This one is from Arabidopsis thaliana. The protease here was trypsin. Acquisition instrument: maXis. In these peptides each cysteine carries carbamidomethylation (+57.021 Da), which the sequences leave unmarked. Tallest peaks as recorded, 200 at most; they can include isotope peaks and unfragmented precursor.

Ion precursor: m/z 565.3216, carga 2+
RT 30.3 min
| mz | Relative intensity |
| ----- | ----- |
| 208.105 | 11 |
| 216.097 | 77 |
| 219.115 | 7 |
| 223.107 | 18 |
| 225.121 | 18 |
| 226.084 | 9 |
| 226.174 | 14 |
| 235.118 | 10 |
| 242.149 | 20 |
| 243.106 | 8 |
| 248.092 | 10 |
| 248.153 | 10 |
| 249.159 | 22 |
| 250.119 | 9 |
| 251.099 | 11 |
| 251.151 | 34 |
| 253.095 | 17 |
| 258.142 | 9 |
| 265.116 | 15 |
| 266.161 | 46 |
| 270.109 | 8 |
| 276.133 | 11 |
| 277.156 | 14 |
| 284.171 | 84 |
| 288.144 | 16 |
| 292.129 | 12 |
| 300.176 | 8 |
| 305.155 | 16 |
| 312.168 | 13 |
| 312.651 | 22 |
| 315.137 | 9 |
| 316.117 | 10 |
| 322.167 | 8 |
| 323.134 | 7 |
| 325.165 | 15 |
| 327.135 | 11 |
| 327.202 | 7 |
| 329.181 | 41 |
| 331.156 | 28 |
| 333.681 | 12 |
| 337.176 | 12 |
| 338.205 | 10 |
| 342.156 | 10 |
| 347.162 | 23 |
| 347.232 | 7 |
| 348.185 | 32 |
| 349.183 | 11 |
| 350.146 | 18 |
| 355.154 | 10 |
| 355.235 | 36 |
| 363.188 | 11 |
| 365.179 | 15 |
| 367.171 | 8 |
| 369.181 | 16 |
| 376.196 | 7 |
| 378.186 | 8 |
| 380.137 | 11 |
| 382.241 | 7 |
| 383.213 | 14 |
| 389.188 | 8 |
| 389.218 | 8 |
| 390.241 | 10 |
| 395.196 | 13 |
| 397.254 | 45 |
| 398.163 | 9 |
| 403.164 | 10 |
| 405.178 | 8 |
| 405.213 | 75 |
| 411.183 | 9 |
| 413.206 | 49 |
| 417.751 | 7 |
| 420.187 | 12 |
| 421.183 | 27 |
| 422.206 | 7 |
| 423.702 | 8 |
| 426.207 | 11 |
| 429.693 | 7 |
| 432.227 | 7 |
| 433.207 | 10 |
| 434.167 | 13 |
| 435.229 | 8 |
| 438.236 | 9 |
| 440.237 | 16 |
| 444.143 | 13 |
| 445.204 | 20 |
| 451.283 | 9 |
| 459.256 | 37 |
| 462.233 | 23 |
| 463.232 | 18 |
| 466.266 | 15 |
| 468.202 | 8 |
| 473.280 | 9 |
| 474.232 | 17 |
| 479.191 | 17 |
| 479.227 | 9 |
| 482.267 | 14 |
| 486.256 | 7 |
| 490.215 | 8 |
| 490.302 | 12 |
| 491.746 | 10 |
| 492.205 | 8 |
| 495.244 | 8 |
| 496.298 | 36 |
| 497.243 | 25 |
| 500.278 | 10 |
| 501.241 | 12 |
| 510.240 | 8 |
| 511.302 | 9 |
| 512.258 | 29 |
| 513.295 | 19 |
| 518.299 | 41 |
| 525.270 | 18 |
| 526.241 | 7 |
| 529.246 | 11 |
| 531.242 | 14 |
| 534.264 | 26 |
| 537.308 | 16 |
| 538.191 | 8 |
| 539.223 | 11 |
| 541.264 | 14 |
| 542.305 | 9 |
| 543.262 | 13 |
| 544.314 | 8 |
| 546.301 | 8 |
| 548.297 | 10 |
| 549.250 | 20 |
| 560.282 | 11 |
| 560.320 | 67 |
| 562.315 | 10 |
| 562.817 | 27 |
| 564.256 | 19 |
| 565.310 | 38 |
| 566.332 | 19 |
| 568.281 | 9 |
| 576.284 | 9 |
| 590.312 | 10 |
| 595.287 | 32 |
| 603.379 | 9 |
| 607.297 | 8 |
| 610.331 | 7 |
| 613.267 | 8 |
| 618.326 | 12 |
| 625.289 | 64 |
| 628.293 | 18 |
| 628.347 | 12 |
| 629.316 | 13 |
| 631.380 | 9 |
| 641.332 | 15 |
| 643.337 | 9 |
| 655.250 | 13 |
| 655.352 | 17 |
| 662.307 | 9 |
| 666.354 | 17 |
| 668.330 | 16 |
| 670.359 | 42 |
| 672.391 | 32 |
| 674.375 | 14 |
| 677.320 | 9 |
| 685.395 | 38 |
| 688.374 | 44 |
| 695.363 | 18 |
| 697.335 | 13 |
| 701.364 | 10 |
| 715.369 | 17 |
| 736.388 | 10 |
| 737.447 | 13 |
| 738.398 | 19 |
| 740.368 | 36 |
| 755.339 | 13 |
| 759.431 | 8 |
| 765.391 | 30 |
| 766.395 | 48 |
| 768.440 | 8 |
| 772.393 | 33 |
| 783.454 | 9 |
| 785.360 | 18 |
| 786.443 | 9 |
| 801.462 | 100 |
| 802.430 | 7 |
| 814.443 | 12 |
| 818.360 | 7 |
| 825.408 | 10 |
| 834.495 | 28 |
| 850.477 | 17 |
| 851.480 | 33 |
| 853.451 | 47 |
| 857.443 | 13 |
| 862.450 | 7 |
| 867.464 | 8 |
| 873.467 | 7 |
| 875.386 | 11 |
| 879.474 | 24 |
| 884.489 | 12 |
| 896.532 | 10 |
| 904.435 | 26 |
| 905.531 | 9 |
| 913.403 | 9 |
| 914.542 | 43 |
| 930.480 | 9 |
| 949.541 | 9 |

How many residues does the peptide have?
9 amino acid residues.

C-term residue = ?
The residue is lysine (K).

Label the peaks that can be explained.
284.17 = y2 +HK | 397.25 = y3 +I | 560.32 = y4 +Y | 688.37 = y5 +Q | 801.46 = y6 +L | 914.54 = y7 +L | 216.10 = b2 +SQ | 329.18 = b3 +L | 266.16 = y2-H2O | 542.31 = y4-H2O | 513.30 = y8-NH3++ | 715.37 = b6-H2O | 355.24 = QLL internal | 405.21 = LQY internal | 518.30 = LLQY internal

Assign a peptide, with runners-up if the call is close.
SQLLQYIHK
Probability: 99%

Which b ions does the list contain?
b2 and b3.